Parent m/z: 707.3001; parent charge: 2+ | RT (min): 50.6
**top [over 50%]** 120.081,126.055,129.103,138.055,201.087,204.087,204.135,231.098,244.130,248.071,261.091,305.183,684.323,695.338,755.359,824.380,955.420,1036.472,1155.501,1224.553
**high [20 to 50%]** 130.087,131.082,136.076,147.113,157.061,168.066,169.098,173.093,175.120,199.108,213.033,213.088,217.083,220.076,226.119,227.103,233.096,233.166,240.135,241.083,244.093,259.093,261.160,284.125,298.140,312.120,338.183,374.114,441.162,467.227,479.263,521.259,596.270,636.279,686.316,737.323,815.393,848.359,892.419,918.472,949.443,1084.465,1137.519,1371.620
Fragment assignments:
m/z 175.12: y1+
m/z 338.18: y2+
m/z 467.23: y3+
m/z 596.27: y4+
m/z 695.34: y5+
m/z 824.38: y6+
m/z 955.42: y7+
m/z 1084.47: y8+
m/z 1155.50: y9+
m/z 259.09: b2+
m/z 241.08: b2-H2O+
m/z 312.12: b3-H2O+
m/z 441.16: b4-H2O+
m/z 231.10: a2+
m/z 136.08: imm Y
Hits:
- EEAQ(deam)MEVEQ(deam)YR, 99%
Mods: deamidation on Q4 and deamidation on Q9
Molecular formula: C58H88N14O25S
Precursor error: +6.4 ppm
Matched intensity: 26%
Residues the ladder does not order: none

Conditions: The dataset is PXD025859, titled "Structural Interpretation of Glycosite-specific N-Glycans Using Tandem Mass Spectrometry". Sample details: organism: Mus musculus; material: brain; treatment: sialidase. The peptides result from digestion with trypsin. Peptides were fragmented with HCD and the spectra were recorded on Orbitrap Fusion Lumos.